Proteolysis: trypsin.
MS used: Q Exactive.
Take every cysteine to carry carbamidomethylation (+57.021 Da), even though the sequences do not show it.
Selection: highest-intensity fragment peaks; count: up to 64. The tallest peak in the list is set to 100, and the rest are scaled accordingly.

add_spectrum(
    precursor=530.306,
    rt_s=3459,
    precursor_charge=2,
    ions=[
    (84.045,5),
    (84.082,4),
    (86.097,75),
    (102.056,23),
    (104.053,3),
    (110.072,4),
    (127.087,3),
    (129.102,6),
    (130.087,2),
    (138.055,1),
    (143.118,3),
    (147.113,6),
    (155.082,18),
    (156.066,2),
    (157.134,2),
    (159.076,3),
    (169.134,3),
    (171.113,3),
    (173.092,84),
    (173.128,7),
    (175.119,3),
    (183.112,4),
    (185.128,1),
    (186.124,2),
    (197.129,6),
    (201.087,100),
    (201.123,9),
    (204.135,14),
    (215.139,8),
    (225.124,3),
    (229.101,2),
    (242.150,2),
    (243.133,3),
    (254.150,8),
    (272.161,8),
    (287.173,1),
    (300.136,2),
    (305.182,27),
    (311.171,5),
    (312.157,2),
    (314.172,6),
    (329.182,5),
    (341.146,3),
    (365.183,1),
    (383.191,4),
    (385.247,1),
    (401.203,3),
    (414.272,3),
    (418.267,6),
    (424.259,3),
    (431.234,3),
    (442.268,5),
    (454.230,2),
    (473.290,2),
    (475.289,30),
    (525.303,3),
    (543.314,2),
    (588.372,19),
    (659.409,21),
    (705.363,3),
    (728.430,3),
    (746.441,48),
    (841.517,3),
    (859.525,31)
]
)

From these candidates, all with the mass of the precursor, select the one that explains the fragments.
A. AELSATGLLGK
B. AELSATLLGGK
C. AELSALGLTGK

(C)

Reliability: 99%
Fragment matches: {"imm. E-H2O": 84.045, "imm. K-NH3": 84.082, "imm. L/I": 86.097, "imm. E": 102.056, "y1-H2O": 129.102, "y1-NH3": 130.087, "internal-LG-CO": 143.118, "y1": 147.113, "internal-AL-CO": 157.134, "internal-SA": 159.076, "internal-LG": 171.113, "a2": 173.092, "internal-LS-CO": 173.128, "internal-LS-H2O": 183.112, "internal-AL": 185.128, "y2-H2O": 186.124, "internal-LT-H2O": 197.129, "b2": 201.087, "internal-LS": 201.123, "y2": 204.135, "internal-LT": 215.139, "internal-EL-H2O": 225.124, "internal-ALG": 242.150, "internal-EL": 243.133, "internal-LSA-H2O": 254.150, "internal-LSA": 272.161, "y3-H2O": 287.173, "y3": 305.182, "b3": 314.172, "internal-SALG": 329.182, "b4-H2O": 383.191, "internal-LSAL": 385.247, "b4": 401.203, "y4": 418.267, "b5-H2O": 454.230, "y5": 475.289, "y6": 588.372, "y7": 659.409, "y8-H2O": 728.430, "y8": 746.441, "y9-H2O": 841.517, "y9": 859.525}